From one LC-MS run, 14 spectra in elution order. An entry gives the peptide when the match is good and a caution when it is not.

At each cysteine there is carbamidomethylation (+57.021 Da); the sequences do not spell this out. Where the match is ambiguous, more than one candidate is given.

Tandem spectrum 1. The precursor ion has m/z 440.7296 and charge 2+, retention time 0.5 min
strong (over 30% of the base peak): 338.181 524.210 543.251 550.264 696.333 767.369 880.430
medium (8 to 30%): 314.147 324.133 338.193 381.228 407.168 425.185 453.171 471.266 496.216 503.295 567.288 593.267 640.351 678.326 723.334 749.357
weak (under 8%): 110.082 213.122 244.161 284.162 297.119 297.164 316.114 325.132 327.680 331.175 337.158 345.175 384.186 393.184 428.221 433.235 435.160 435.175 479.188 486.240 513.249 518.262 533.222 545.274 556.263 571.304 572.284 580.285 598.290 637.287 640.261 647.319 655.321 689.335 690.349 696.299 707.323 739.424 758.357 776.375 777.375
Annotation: 244.161 = y2; 316.114 = int EGE; 381.228 = y3; 384.186 = y7++; 453.171 = int EGEH; 550.264 = y5-NH3; 567.288 = y5; 637.287 = b6; 678.326 = y6-H2O; 696.333 = y6; 749.357 = y7-H2O; 767.369 = y7
Best hit: IAEGEHPK
How sure: 60%

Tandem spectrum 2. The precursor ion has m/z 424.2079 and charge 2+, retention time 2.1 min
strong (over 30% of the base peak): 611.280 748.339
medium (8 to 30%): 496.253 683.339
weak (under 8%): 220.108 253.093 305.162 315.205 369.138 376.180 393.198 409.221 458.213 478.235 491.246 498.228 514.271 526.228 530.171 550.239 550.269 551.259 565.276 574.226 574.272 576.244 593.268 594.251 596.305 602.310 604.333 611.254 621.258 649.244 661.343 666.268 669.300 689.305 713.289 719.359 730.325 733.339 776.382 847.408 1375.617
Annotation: 253.093 = int HD; 305.162 = y2-NH3; 409.221 = y3; 496.253 = y4; 526.228 = b5; 593.268 = y5-H2O; 594.251 = y5-NH3; 611.280 = y5; 730.325 = y6-H2O; 748.339 = y6; 847.408 = parent
Best hit: VHDSSFR
How sure: 98%
Theoretical neutral mass: 846.3984 Da; Intensity explained: 70%; Cleavages seen: 5 of 6

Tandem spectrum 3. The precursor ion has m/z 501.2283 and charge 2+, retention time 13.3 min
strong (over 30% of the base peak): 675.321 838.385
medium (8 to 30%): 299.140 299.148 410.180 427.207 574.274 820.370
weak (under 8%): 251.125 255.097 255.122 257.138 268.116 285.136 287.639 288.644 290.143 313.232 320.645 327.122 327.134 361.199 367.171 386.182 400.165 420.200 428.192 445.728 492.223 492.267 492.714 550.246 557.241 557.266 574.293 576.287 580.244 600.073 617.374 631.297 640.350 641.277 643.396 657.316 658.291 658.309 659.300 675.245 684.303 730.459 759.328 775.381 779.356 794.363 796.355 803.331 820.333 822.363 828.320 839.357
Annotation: 257.138 = int FH-CO; 285.136 = int FH; 287.639 = y4++; 290.143 = y2; 299.140 = a2; 327.134 = b2; 386.182 = int TFH; 410.180 = y3-NH3; 427.207 = y3; 492.223 = parent-H2O++; 492.714 = parent-NH3++; 557.241 = b4-H2O; 574.274 = y4; 657.316 = y5-H2O; 658.291 = y5-NH3; 675.321 = y5; 820.370 = y6-H2O; 838.385 = y6
Best hit: YYTFHDR
How sure: 90%
Theoretical neutral mass: 1000.4403 Da; Intensity explained: 74%; Cleavages seen: 5 of 6

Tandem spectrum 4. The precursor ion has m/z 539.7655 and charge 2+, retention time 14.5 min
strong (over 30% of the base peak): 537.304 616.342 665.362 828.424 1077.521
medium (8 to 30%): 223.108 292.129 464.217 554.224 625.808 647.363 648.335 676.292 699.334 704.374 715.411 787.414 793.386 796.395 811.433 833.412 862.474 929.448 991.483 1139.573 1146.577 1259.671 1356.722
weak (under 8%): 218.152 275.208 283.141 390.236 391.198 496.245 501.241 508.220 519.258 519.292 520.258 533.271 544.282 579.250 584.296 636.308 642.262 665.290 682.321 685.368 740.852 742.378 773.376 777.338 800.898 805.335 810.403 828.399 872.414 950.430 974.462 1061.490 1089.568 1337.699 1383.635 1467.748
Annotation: 223.108 = a2; 275.208 = y2; 390.236 = y3; 391.198 = int FDK; 496.245 = y7++; 519.258 = int QFDK; 519.292 = y4-H2O; 537.304 = y4; 554.224 = int YQFD; 648.335 = y5-NH3; 665.362 = y5; 810.403 = y6-H2O; 828.424 = y6; 974.462 = y7-NH3; 991.483 = y7
Best hit: SYYQFDKK
How sure: 98%
Theoretical neutral mass: 1077.5131 Da; Intensity explained: 38%; Cleavages seen: 6 of 7

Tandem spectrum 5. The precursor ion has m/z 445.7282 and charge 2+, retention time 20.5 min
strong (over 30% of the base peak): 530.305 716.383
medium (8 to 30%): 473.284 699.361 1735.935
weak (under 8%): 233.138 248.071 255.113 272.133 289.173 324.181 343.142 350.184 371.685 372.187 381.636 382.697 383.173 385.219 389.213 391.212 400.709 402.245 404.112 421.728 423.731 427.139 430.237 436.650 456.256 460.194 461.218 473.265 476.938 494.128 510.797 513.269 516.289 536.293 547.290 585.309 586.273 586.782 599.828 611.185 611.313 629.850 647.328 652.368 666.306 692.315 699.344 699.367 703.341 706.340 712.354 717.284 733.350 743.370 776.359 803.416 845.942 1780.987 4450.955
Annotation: 272.133 = y2-NH3; 343.142 = b3-H2O; 350.184 = y6-NH3++; 385.219 = y3-NH3; 402.245 = y3; 456.256 = y4-NH3; 473.284 = y4; 530.305 = y5; 699.361 = y6-NH3; 716.383 = y6; 803.416 = y7
Best hit: SSWGAINR
How sure: 98%
Theoretical neutral mass: 889.4406 Da; Intensity explained: 64%; Cleavages seen: 5 of 7

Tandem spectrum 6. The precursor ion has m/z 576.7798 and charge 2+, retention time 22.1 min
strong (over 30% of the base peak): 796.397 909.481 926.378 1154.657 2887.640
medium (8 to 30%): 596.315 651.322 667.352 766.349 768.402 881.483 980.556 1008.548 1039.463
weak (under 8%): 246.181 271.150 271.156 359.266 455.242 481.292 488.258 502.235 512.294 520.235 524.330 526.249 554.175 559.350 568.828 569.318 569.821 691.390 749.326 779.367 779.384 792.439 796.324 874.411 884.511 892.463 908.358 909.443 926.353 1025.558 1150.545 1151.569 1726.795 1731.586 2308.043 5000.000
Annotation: 488.258 = y4; 502.235 = b4; 520.235 = y8++; 651.322 = y5; 749.326 = y6-NH3; 766.349 = y6; 926.378 = y7; 1039.463 = y8
Best hit: ILCDYNQAR
How sure: 98%
Theoretical neutral mass: 1151.5393 Da; Intensity explained: 19%; Cleavages seen: 5 of 8

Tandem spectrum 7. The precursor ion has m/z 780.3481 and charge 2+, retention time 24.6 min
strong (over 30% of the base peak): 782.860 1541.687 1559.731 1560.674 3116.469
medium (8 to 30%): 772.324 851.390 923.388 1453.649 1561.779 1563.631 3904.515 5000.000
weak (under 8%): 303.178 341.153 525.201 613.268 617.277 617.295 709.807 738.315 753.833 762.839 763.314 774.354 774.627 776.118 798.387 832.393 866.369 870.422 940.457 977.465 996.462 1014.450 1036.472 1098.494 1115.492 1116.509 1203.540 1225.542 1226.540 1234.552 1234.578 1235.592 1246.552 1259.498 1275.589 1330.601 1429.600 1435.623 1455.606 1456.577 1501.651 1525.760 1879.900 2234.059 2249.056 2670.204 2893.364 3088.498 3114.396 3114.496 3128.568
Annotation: 617.295 = y6; 851.390 = y8; 996.462 = y9-H2O; 1014.450 = y9; 1098.494 = y10-NH3; 1115.492 = y10; 1330.601 = y12
Best hit: QTQSTYSFDGNSPK
How sure: 60%

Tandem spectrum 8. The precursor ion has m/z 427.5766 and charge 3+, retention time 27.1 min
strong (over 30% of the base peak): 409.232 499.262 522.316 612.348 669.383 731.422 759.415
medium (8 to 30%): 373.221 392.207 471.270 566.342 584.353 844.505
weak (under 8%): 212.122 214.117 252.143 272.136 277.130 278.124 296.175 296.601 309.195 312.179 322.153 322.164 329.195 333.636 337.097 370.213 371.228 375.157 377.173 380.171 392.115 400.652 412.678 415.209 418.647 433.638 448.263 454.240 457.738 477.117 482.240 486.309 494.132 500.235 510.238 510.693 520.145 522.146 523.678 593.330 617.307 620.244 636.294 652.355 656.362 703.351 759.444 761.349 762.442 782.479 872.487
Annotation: 214.117 = int VN; 312.179 = y2; 392.207 = y3-NH3; 409.232 = y3; 471.270 = a4; 482.240 = b4-NH3; 499.262 = b4; 522.316 = y4; 584.353 = a5; 612.348 = b5; 652.355 = y5-NH3; 669.383 = y5; 731.422 = a6; 759.415 = b6; 782.479 = y6
Best hit: RVNELFLPHR
How sure: 90%
Theoretical neutral mass: 1279.7149 Da; Intensity explained: 75%; Cleavages seen: 5 of 9

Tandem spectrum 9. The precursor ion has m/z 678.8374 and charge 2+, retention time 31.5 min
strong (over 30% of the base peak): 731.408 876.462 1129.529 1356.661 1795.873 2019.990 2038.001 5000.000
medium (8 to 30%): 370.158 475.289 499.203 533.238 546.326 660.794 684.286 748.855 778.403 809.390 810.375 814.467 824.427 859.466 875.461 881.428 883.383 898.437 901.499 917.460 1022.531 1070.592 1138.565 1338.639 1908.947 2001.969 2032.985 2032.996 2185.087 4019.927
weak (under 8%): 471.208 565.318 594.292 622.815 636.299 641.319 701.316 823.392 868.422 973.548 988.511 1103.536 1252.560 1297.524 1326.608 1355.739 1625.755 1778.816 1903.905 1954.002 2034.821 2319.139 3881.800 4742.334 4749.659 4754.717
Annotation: 533.238 = y4; 824.427 = b7; 917.460 = y7; 1129.529 = y9; 1356.661 = parent
Best hit: NLPDIRDPECK
How sure: 40%

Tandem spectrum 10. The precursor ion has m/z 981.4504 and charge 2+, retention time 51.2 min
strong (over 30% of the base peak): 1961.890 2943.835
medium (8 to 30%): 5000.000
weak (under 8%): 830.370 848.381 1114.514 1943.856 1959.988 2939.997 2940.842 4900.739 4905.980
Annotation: 830.370 = b7-H2O; 848.381 = b7; 1114.514 = y9; 1961.890 = parent
Best hit: KVDENFDGTLNYDEFR
How sure: 60%

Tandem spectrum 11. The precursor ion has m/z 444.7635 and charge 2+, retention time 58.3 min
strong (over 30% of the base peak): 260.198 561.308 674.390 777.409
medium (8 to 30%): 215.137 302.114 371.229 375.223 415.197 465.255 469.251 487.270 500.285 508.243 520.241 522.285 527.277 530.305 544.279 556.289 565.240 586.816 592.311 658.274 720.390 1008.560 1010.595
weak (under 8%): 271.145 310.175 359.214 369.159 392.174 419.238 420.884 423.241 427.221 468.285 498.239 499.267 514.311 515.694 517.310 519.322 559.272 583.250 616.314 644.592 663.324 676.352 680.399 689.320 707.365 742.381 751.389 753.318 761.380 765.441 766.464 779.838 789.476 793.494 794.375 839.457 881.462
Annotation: 215.137 = b2; 260.198 = y2; 375.223 = y3; 415.197 = int IWD; 514.311 = b4; 544.279 = y4-NH3; 561.308 = y4; 674.390 = y5
Best hit: TLIWDLK
How sure: 50%

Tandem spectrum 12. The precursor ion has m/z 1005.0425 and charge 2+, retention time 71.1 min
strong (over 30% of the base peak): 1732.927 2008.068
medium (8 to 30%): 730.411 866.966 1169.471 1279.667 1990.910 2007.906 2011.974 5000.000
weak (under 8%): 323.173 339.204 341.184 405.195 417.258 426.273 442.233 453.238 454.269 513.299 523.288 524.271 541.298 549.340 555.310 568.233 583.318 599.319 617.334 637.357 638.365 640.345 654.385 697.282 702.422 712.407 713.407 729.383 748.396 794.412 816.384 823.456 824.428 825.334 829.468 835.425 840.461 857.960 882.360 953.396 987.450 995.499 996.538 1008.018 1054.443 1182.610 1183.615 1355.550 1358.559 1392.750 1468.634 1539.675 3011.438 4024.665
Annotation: 341.184 = int PGSV; 405.195 = y3; 454.269 = int PGSVL; 599.319 = b6-H2O; 617.334 = b6; 640.345 = y11++; 702.422 = a7; 712.407 = b7-H2O; 730.411 = b7; 748.396 = y6; 835.425 = y7; 857.960 = y16-H2O++; 866.966 = y16++; 996.538 = parent-NH3++; 1182.610 = y10; 1183.615 = y10 iso1; 1279.667 = y11; 1392.750 = y12; 1732.927 = y16
Best hit: YLPGSVLPPHLSPFVEEK
How sure: 90%
Theoretical neutral mass: 2008.0670 Da; Intensity explained: 29%; Cleavages seen: 7 of 17

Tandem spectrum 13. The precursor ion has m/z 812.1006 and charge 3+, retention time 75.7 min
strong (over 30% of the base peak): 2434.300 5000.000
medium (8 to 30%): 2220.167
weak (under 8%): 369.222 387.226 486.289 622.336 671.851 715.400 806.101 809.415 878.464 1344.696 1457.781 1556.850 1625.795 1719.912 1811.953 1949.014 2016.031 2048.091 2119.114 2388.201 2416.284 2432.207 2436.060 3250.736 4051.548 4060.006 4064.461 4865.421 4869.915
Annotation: 806.101 = parent-H2O+++; 878.464 = b8; 1457.781 = y13; 1556.850 = y14; 2220.167 = y20; 2434.300 = parent
Best hit: TISTINTFVVEIPKSIDSVDQK
How sure: 60%

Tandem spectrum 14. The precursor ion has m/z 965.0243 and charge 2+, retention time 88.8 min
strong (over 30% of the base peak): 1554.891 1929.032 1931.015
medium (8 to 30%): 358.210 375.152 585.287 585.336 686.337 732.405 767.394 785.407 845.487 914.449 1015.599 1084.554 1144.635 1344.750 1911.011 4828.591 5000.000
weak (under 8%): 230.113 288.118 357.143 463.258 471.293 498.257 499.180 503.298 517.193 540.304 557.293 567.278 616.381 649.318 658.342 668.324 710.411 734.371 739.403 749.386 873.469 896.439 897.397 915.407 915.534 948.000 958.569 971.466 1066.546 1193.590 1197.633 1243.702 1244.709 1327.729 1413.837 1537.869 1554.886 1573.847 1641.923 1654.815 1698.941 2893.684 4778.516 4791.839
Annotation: 668.324 = b6-H2O; 686.337 = b6; 767.394 = b7-H2O; 785.407 = b7; 845.487 = y8; 958.569 = y9; 971.466 = b8; 1066.546 = b9-H2O; 1084.554 = b9; 1144.635 = y10; 1243.702 = y11; 1244.709 = y11 iso1; 1929.032 = parent
Best hit: M[Oxidation]LPDGRVWLGAVRGVMR
How sure: 65%

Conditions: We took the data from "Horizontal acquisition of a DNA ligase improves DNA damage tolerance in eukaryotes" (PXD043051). Sample species: Adineta vaga. Sample conditions: material: whole animal soluble protein extract. Proteins were digested with trypsin. Analysis was carried out on timsTOF Pro.